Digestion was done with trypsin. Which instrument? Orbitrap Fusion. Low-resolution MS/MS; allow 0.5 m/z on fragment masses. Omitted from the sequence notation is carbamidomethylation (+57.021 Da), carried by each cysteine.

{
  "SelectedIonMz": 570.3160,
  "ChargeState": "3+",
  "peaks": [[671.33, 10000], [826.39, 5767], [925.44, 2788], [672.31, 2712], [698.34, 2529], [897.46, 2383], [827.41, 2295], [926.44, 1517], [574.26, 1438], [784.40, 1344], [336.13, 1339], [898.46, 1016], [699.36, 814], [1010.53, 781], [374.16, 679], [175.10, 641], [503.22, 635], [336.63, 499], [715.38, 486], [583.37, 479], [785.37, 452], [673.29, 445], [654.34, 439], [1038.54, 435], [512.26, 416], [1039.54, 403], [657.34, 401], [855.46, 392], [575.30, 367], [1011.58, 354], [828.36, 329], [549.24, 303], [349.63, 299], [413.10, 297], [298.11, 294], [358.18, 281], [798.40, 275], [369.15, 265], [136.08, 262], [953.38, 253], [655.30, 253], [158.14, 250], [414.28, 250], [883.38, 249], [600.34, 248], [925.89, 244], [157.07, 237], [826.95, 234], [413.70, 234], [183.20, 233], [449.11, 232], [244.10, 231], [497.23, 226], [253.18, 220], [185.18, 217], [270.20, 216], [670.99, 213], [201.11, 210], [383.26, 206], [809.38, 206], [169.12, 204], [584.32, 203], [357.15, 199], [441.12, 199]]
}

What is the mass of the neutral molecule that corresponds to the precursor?
1707.926 Da, which is the difference m/z − 1.00728 multiplied by 3.

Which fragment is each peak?
175.10 [y1] | 374.16 [y3] | 503.22 [y4] | 574.26 [y5] | 671.33 [y6] | 336.13 [y6(2+)] | 784.40 [y7] | 883.38 [y8] | 270.20 [b2] | 383.26 [b3] | 512.26 [b4] | 583.37 [b5] | 698.34 [b6] | 349.63 [b6(2+)] | 826.39 [b7] | 413.70 [b7(2+)] | 925.44 [b8] | 1038.54 [b9] | 157.07 [y1-18] | 357.15 [y3-17] | 253.18 [b2-17] | 809.38 [b7-17] | 897.46 [a8] | 575.30 [y5 isotope] | 584.32 [b5 isotope] | 672.31 [y6 isotope] | 699.36 [b6 isotope] | 785.37 [y7 isotope]

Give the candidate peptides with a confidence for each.
LRLEADQVLPAEAQR
How sure: 0.99

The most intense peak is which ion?
The peak at m/z 671.33 is the ion y6, which here means the last 6 residues (PAEAQR), charge 1+.

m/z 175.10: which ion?
Assignment for m/z 175.10: y1, i.e. the last residue (R), charge 1+.